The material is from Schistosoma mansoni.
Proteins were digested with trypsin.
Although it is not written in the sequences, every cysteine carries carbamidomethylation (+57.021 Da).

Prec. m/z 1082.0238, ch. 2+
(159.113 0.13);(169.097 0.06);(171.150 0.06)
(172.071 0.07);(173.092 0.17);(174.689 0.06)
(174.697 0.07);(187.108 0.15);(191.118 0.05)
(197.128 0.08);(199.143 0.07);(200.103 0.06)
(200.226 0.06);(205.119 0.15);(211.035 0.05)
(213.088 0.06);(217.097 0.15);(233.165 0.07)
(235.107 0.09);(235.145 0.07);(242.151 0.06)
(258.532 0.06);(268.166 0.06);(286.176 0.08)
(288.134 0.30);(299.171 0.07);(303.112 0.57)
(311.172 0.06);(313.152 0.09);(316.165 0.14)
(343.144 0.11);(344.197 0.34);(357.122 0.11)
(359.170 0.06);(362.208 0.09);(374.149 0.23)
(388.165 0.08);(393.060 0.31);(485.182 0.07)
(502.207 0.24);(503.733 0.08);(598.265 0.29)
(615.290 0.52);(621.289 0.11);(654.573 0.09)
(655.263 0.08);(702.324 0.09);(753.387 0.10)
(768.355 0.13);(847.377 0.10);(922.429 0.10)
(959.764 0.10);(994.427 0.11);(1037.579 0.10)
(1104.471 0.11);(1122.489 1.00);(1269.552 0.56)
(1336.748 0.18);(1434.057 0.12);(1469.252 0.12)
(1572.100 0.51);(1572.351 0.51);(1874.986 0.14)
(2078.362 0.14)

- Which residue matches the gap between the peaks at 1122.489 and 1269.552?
  The gap equals 147.063 and corresponds to phenylalanine (F), which has a residue mass of 147.068.

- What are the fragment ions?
  205.119 = y2; 172.071 = b2; 303.112 = b3; 374.149 = b4; 502.207 = b5; 615.290 = b6; 702.324 = b7; 994.427 = b9; 1122.489 = b10; 1269.552 = b11; 187.108 = y2-H2O; 286.176 = y3-H2O; 357.122 = b4-NH3; 485.182 = b5-NH3; 598.265 = b6-NH3; 847.377 = b8-H2O; 1104.471 = b10-H2O; 171.150 = int VV-CO; 173.092 = int TA; 199.143 = int VV; 200.103 = int AQ; 217.097 = int FS-H2O; 235.107 = int FS; 242.151 = int QL; 344.197 = int FLT-H2O; 362.208 = int FLT; 388.165 = int GMAQ

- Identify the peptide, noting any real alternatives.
  NGMAQLSYEQFLTAAFSVVS - 0.99

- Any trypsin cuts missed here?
  There are none.

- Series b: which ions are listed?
  b2, b3, b4, b5, b6, b7, b9, b10 and b11.

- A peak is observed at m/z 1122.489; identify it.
  The peak at m/z 1122.489 belongs to b10, i.e. the first 10 residues (NGMAQLSYEQ), charge 1+.